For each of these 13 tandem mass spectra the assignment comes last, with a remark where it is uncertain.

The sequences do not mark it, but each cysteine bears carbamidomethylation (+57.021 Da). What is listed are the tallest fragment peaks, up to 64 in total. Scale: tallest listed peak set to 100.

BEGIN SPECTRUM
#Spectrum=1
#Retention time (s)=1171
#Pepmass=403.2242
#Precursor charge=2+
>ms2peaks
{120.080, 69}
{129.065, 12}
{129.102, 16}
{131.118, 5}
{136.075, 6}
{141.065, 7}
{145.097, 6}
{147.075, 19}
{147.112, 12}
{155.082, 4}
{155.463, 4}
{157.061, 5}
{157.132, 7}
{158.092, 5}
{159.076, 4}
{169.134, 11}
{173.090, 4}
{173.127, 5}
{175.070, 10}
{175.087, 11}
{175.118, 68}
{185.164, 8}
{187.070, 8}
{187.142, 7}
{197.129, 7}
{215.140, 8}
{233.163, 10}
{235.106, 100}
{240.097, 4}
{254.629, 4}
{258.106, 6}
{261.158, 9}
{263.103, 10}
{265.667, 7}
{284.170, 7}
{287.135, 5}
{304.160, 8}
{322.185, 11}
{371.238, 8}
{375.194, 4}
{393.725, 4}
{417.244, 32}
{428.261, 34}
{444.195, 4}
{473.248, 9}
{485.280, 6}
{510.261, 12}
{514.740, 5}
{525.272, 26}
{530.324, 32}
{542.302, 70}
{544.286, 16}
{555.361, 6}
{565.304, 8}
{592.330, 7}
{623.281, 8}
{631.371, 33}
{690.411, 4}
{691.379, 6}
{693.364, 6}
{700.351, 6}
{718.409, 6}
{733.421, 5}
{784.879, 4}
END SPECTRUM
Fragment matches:
y1 +R 175.118
y2 +E 304.160
y3 +L 417.244
y4 +L 530.324
y4^2 265.667
y5 +T 631.371
y6 +S 718.409
b2 +SS 175.070
y1-NH3 158.092
y2-NH3 287.135
b2-H2O 157.061
b3-H2O 258.106
a2 147.075
Candidates, best first: {"SSTLLER": "95%"}

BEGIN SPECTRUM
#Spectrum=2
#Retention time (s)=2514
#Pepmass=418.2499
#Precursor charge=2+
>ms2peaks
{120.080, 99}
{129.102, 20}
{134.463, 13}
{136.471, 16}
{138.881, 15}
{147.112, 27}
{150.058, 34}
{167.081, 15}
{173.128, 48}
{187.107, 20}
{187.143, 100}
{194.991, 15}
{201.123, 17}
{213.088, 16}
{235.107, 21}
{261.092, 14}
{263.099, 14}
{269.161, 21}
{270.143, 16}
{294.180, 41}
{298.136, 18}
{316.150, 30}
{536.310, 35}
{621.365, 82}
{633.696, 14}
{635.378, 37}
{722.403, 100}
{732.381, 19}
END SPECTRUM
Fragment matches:
y1 +K 147.112
y2 +F 294.180
y4 +EI 536.310
y5 +V 635.378
y6 +S 722.403
b2 +LS 201.123
y1-H2O 129.102
a2 173.128
int(SV) 187.107
int(SVE) 316.150
immonium F 120.080
Candidates, best first: {"LSVEIFK": "90%"}

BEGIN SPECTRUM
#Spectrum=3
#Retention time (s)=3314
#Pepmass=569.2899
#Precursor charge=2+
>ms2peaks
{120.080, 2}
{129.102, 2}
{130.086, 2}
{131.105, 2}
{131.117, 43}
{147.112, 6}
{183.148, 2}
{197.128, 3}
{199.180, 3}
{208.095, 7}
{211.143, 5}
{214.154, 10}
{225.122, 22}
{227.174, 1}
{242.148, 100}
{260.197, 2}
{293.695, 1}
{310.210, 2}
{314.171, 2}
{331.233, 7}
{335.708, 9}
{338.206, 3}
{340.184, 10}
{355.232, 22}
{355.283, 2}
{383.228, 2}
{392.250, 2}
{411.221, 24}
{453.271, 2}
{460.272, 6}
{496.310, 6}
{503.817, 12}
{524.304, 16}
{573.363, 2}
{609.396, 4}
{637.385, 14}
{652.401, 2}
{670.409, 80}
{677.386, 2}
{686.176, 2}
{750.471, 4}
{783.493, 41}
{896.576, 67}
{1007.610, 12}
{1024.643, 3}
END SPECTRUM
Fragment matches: none
Candidates, best first: no reliable match

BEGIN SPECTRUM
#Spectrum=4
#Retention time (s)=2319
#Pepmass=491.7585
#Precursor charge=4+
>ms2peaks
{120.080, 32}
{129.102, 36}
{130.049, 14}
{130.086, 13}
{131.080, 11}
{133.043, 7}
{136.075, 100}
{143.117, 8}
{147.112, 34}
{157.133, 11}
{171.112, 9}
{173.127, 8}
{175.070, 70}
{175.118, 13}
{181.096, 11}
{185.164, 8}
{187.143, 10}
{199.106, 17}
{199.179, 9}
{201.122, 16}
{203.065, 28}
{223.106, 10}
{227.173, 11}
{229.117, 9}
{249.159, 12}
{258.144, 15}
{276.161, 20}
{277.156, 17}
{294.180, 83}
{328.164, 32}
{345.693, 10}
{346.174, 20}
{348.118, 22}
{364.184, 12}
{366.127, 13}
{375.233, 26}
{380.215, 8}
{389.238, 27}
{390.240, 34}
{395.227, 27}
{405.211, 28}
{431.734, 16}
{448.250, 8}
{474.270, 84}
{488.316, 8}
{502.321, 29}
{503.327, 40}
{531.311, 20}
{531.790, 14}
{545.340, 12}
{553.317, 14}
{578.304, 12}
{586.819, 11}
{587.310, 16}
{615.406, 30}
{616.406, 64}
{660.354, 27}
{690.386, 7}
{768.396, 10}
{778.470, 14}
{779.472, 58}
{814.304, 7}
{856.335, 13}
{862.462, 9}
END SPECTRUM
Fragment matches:
y1 +R 175.118
y5 553.317
y6 +H 690.386
y6^2 345.693
y8 +TA 862.462
y8^2 431.734
y10^2 +TV 531.790
y11-H2O^2 586.819
y11-NH3^2 587.310
a2 131.080
immonium C(cam) 133.043
Candidates, best first: {"SACQTLLQTVTAHGHALR": "80%"}

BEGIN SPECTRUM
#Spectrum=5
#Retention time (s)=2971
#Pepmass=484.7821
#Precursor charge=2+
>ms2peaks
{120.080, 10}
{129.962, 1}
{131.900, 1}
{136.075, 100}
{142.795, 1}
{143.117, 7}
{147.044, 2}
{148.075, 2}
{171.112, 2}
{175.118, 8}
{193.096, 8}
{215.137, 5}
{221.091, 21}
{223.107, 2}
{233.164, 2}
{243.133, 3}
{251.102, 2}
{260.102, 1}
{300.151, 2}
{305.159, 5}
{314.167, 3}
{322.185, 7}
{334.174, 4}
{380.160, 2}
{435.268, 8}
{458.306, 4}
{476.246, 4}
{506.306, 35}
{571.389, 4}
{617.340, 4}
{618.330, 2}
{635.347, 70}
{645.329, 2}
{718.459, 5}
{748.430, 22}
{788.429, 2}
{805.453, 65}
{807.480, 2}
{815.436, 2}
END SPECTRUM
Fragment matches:
y1 +R 175.118
y4 +AVL 458.306
y5 +I 571.389
y6 +F 718.459
b2 +YS 251.102
b3-H2O 380.160
a2 223.107
immonium F 120.080
immonium Y 136.075
Candidates, best first: {"YSFIAVLR": "70%"}

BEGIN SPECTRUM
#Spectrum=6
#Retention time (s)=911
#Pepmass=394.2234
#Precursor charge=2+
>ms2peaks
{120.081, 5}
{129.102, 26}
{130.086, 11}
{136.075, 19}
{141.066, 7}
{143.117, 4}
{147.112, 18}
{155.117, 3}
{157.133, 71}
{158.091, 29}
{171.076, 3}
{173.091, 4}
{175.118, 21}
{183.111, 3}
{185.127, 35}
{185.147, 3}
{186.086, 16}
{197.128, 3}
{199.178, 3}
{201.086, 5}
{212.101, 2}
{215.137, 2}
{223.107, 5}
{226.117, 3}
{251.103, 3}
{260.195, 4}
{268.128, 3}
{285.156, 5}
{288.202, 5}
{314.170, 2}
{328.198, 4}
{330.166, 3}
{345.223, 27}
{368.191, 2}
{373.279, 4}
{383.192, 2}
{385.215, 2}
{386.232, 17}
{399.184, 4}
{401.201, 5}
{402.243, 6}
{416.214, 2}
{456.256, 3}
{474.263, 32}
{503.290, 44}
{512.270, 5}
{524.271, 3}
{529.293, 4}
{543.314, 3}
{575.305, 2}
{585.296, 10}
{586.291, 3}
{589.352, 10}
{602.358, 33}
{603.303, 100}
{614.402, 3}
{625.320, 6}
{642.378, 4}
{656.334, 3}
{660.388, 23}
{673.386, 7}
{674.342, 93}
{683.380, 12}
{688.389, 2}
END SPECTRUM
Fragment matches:
y1 +R 175.118
y2 +L 288.202
y3 +N 402.243
y4 +T 503.290
y5 +V 602.358
b2 +NA 186.086
b3 +V 285.156
y6-H2O^2 328.198
b3-NH3 268.128
b4-H2O 368.191
a2 158.091
parent-H2O^2 385.215
Candidates, best first: {"NAVTNLR": "98%"}

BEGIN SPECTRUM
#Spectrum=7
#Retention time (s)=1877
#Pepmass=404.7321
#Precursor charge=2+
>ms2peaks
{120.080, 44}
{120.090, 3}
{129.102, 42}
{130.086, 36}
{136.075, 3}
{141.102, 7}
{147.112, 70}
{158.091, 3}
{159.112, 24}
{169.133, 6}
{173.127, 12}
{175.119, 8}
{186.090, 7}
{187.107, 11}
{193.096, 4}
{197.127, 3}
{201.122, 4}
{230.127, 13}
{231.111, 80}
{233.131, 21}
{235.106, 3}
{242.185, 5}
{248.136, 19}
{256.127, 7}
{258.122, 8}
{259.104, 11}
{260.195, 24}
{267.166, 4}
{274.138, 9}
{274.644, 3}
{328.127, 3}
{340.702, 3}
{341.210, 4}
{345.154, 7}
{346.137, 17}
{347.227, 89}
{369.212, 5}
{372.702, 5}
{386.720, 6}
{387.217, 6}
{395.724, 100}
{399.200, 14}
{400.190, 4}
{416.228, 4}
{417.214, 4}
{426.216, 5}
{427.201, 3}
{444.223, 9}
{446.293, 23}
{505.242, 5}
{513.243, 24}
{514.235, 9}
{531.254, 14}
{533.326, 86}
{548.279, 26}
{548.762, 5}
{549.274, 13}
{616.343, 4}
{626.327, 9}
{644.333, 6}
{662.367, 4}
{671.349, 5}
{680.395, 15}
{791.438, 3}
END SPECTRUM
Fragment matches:
y1 +K 147.112
y2 +L 260.195
y3 +S 347.227
y4 +V 446.293
y5 +S 533.326
y5^2 267.166
y6 +F 680.395
y6^2 340.702
y1-H2O 129.102
y1-NH3 130.086
y2-H2O 242.185
b2-H2O 258.122
b2-NH3 259.104
b3-H2O 345.154
b3-NH3 346.137
b4-H2O 444.223
b5-H2O 531.254
b6-H2O 644.333
a2 248.136
parent-H2O^2 395.724
int(SV-CO) 159.112
int(SL-CO) 173.127
int(SV) 187.107
int(SL) 201.122
int(FS) 235.106
int(SVS-H2O) 256.127
int(SVS) 274.138
immonium F 120.080
Candidates, best first: {"QFSVSLK": "98%"}

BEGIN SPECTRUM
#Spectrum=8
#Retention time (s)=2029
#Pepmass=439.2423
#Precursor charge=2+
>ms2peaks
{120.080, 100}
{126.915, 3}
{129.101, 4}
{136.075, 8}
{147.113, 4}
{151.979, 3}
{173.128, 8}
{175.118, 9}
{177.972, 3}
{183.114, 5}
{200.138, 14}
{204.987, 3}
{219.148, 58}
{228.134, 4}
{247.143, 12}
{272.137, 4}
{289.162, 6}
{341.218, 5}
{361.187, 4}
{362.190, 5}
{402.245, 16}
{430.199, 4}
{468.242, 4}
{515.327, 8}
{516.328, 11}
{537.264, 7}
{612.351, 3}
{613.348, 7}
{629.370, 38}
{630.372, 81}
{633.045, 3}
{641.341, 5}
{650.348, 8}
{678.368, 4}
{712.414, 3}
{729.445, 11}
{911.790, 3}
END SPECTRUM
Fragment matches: none
Candidates, best first: none found

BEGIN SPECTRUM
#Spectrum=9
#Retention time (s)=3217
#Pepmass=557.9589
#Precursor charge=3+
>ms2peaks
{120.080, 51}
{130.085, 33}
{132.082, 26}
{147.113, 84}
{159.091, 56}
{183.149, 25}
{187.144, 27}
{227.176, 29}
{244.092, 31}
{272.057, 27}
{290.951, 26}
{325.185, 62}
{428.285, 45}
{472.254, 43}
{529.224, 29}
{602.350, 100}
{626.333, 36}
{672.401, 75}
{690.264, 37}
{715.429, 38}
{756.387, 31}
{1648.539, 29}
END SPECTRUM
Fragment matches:
y1 +K 147.113
y5 602.350
y6 +I 715.429
b3 +NPI 325.185
b4 +F 472.254
b6 +PG 626.333
y1-NH3 130.085
int(DQ) 244.092
immonium F 120.080
Candidates, best first: {"NPIFPGESDIDQLVK": "90%"}

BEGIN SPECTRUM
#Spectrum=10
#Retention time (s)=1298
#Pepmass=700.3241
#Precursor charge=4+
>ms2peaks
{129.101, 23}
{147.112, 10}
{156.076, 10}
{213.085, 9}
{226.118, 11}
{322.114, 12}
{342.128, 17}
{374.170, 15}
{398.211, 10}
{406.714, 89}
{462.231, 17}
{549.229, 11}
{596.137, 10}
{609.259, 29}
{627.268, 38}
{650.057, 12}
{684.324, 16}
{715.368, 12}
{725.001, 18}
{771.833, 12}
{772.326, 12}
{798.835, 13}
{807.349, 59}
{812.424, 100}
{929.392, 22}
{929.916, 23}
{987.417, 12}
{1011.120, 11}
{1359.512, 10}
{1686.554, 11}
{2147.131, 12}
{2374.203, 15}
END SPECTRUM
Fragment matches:
y1 +K 147.112
y6 715.368
y7 +P 812.424
y7^2 406.714
b6 627.268
b14^2 771.833
b15^2 +A 807.349
b17^2 +PF 929.392
y1-H2O 129.101
y8-H2O^2 462.231
y12-H2O^2 684.324
b3-H2O 322.114
b6-H2O 609.259
b15-NH3^2 798.835
int(PD) 213.085
int(PED) 342.128
int(PFE) 374.170
Candidates, best first: {"SDHSSLPEDSTEKEAPFEPDNKPNK": "90%"}

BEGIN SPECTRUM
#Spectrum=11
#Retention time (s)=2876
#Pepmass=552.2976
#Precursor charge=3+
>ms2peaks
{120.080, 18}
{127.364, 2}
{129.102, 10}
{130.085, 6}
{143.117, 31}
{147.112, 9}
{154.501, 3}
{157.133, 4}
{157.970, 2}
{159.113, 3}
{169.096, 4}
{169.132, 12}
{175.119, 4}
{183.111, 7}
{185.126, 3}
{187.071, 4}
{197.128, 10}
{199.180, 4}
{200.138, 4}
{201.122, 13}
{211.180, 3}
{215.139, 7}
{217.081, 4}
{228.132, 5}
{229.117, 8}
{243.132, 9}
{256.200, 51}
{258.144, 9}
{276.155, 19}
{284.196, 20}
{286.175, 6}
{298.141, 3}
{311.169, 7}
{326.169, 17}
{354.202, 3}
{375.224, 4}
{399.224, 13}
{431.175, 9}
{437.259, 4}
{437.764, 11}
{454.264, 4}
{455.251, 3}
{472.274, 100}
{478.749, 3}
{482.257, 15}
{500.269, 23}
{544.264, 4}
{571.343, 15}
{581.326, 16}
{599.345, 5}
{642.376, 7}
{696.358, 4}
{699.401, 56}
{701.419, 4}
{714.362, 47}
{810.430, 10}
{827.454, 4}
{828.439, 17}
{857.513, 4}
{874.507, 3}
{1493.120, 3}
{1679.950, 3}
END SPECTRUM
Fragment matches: none
Candidates, best first: unassigned

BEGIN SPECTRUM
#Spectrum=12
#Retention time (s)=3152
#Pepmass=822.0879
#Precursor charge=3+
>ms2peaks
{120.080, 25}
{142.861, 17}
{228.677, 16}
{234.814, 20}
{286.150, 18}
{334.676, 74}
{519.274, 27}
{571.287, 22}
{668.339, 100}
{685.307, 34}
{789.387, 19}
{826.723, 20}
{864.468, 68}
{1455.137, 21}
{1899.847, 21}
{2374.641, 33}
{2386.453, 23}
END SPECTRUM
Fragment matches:
y5 571.287
y5^2 286.150
y6 +P 668.339
y6^2 334.676
y8 +PV 864.468
immonium F 120.080
Candidates, best first: {"FGQLLDEIPGQSLSDPVPPQNGR": "60%"}

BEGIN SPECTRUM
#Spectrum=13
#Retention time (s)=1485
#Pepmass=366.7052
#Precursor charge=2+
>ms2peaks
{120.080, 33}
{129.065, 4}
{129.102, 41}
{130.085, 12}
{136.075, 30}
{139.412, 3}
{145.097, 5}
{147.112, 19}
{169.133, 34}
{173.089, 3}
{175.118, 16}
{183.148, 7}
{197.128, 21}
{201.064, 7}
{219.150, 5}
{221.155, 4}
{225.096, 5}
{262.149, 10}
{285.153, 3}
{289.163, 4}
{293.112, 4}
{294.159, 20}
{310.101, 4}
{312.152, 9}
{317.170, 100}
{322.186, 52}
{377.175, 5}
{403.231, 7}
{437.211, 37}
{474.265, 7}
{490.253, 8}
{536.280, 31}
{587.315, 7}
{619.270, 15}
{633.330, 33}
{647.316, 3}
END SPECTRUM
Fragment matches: none
Candidates, best first: no confident match

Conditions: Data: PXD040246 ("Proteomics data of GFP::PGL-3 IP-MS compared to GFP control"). Organism(s): Caenorhabditis elegans. Sample details: material: embryos; treatment: heat stress (26 °C); extract: GFP-Trap immunoprecipitation. The protein sample was treated with trypsin for digestion. Spectra were acquired by HCD fragmentation; the instrument was Orbitrap Exploris 480.